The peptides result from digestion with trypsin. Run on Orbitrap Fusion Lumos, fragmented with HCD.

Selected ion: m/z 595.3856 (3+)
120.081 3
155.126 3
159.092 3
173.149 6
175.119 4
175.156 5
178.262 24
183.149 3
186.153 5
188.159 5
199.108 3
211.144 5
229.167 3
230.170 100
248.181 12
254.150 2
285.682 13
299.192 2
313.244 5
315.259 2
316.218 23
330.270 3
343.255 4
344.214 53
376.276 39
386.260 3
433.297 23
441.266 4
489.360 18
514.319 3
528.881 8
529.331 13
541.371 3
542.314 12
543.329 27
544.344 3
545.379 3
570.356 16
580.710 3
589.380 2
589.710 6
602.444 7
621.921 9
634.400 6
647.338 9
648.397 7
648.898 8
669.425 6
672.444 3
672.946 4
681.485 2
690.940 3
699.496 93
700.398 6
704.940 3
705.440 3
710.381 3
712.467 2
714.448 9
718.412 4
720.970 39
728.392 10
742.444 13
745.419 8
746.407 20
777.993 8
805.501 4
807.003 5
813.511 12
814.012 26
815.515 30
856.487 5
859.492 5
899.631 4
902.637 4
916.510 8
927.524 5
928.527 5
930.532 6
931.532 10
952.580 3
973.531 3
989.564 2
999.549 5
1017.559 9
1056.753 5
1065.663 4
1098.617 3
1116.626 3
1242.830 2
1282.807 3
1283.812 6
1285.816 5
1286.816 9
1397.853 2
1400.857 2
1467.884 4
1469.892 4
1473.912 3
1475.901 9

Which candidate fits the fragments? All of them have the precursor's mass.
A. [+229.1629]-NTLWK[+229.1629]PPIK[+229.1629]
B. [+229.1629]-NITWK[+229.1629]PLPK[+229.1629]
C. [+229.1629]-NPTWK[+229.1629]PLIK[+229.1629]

C fits best. b and y ions matched to peaks: 6 for A, 4 for B and 17 for C.

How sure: secure, 99%
Interpreted peaks:
159.092  imm(W)
230.170  cleaved tag
316.218  a_1
344.214  b_1
376.276  y_1
441.266  b_2
489.360  y_2
514.319  a_3
528.881  y_5^2
542.314  b_3
543.329  b_5^2
589.380  precursor-H2O^3
589.710  precursor-NH3^3
602.444  y_3
621.921  y_6^2
648.397  b_7^2
648.898  b_7^2 iso1
672.444  y_7^2
672.946  y_7^2 iso1
681.485  y_4-H2O
699.496  y_4
700.398  a_4
704.940  b_8^2
705.440  b_8^2 iso1
710.381  b_4-H2O
720.970  y_8^2
728.392  b_4
742.444  PTWK[+229.1629] internal
952.580  PTWK[+229.1629]PL internal
1056.753  y_5
1242.830  y_6